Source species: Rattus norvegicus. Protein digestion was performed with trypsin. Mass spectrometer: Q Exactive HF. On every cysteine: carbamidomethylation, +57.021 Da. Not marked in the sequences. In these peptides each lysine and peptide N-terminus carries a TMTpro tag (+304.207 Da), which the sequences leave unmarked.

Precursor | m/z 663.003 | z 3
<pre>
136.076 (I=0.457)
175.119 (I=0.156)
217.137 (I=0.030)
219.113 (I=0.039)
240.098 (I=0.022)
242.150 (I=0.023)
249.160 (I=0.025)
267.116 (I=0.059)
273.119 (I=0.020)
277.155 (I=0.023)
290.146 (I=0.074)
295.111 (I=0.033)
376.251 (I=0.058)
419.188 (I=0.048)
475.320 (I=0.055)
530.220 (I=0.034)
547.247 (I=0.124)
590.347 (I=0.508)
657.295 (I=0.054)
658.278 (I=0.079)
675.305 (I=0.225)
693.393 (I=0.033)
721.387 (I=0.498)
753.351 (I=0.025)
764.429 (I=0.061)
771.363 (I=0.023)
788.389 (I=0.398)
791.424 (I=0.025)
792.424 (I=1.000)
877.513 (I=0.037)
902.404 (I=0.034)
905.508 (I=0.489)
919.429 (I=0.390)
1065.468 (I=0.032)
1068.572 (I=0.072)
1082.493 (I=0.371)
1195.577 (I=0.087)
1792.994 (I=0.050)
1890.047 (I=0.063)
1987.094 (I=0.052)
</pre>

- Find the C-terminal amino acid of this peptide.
  R = arginine.

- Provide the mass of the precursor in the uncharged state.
  The neutral mass is 1985.987 Da, from (m/z − 1.00728) × 3.

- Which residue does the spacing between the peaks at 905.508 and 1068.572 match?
  The spacing of 163.064 matches tyrosine (Y), whose residue mass is 163.063.

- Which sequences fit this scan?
  AVDMALYMLQQEDR
Match confidence: very high

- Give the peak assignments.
  136.076 = imm Y | 175.119 = y1 | 242.150 = int. LQ | 249.160 = int. LY-CO | 267.116 = int. YM-CO | 273.119 = y2-NH3 | 277.155 = int. LY | 290.146 = y2 | 295.111 = int. YM | 376.251 = b1 | 419.188 = y3 | 475.320 = b2 | 530.220 = y4-NH3 | 547.247 = y4 | 590.347 = b3 | 657.295 = y5-H2O | 658.278 = y5-NH3 | 675.305 = y5 | 693.393 = a4 | 721.387 = b4 | 764.429 = a5 | 771.363 = y6-NH3 | 788.389 = y6 | 792.424 = b5 | 877.513 = a6 | 902.404 = y7-NH3 | 905.508 = b6 | 919.429 = y7 | 1065.468 = y8-NH3 | 1068.572 = b7 | 1082.493 = y8 | 1195.577 = y9

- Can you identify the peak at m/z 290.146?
  For m/z 290.146, the assignment is y2: the last 2 residues (DR), charge 1+.

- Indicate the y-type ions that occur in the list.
  y1, y2, y3, y4, y5, y6, y7, y8 and y9.

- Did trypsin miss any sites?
  No missed cleavages.

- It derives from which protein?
  Lysophosphatidic acid phosphatase type 6 (Acp6, F6Q1U6), residues 268 to 281.